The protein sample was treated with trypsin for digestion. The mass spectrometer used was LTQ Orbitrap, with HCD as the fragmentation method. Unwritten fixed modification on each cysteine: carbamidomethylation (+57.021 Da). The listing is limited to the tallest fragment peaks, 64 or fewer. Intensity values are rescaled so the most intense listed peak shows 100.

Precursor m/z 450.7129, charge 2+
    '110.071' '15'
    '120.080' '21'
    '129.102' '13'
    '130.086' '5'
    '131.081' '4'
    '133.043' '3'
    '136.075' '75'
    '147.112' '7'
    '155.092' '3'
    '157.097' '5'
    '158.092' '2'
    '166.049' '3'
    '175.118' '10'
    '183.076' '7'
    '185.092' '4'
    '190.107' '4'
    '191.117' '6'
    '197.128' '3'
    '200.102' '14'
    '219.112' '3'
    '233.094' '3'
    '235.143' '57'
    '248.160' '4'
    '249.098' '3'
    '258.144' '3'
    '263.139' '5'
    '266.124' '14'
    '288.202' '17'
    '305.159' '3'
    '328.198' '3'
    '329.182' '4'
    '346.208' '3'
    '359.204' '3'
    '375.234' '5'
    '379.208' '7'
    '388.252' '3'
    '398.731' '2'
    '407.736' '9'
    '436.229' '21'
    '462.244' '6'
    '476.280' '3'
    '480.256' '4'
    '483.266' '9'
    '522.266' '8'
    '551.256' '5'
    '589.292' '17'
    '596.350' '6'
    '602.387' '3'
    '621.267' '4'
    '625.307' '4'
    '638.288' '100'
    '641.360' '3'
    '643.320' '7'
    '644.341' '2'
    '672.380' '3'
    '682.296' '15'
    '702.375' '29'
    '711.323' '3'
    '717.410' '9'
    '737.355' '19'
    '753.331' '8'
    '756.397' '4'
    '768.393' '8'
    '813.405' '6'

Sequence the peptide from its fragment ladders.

The precursor sits at m/z 450.7129 with charge 2+, so the neutral mass is 899.411 Da.

y series from the C-terminal end, starting value H2O + H+ (19.018):
y1 175.118: +156.100 = R
y3 436.229: +261.111 = a gap, perhaps F + N
y4 551.256: +115.027 = D
y5 638.288: +87.032 = S
y6 737.355: +99.067 = V
How far from the last y ion to MH+? 163.06 = Y

That gives YVSD[261.111 Da]R; these steps do not settle the rest.

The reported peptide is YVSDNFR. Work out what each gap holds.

NF accounts for the 261.111 gap (calc. 261.111).
Peptide mass: 899.414 Da (calculated).

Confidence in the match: confident, 99%
Fragment matches: 638.288: y5+, 136.075: immonium Y, 235.143: a2+, 120.080: immonium F, 436.229: y3+, 737.355: y6+, 175.118: y1+, 263.139: b2+, 551.256: y4+, 621.267: y5-NH3+, 305.159: y2-NH3+, 158.092: y1-NH3+
Probable second peptide in the scan: HQITYLIHQAK/3 at m/z 451.25, with 147.112: y1+, 266.124: b2+, 346.208: y3+, 379.208: b3+, 480.256: b4+, 483.266: y4+, 596.350: y5+, 643.320: b5+, 756.397: b6+